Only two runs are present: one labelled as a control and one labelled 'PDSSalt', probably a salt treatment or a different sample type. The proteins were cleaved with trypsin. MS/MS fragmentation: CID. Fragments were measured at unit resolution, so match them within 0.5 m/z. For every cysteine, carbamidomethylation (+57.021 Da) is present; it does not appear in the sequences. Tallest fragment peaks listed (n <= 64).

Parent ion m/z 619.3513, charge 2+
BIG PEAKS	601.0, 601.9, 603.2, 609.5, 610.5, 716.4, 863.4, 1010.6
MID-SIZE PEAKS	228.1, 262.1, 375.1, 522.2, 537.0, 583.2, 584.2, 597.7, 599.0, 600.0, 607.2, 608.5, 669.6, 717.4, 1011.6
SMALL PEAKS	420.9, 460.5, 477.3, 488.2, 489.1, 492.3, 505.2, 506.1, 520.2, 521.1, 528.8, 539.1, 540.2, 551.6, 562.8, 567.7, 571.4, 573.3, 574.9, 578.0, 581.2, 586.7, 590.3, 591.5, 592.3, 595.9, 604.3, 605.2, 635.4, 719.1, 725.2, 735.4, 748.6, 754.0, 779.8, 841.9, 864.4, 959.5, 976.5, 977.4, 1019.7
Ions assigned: 228.1 [b2], 262.1 [y2], 375.1 [y3 or b3], 488.2 [y4], 505.2 [b4-17], 522.2 [b4], 562.8 [y9^2+], 603.2 [y5], 604.3 [y5 isotope], 610.5 [precursor-18^2+], 635.4 [b5], 716.4 [y6], 717.4 [y6 isotope], 863.4 [y7], 864.4 [y7 isotope], 976.5 [b8], 1010.6 [y8], 1011.6 [y8 isotope]
Matches:
#1 LNFFLDLLSR (prob. 70%)
#2 LNFFLDLISR (prob. 25%)
I/L variants: identical fragment masses.